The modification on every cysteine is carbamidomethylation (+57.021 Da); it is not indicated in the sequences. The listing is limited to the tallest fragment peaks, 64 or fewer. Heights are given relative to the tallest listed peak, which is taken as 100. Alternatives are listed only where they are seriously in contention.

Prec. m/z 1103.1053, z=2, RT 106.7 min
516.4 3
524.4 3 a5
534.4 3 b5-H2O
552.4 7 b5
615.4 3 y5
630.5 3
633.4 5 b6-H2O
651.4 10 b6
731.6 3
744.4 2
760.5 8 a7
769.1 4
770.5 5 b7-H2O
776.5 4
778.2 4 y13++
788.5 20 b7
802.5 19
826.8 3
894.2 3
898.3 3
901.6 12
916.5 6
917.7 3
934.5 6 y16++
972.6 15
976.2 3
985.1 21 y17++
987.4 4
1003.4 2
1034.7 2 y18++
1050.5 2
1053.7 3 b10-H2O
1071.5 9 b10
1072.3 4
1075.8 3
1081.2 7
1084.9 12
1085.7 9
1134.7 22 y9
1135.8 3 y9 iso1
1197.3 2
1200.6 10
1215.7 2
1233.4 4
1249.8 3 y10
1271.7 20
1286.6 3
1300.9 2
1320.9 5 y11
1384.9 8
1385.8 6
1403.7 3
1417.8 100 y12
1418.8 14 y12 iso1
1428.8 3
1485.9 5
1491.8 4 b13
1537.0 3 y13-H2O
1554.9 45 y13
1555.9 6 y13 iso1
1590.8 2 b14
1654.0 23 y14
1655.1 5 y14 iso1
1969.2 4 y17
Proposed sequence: HVTTIVHPADYQEVLTLLR
Est. probability: 99%
Calculated monoisotopic mass: 2204.1954 Da
Precursor mass error: +0.3 ppm
Explained intensity: 64%
Bonds covered: 11 of 18
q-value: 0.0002
From protein: Bifunctional purine biosynthesis protein PurH (purH, A6QFT1)
Neutral mass: 2204.196 Da

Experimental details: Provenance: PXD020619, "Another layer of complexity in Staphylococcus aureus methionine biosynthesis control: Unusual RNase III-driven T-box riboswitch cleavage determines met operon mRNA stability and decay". Biological source: Staphylococcus aureus subsp. aureus str. Newman. For digestion, trypsin was used. Fragmented using CID. Fragment masses are of low resolution, good to about 0.5 m/z.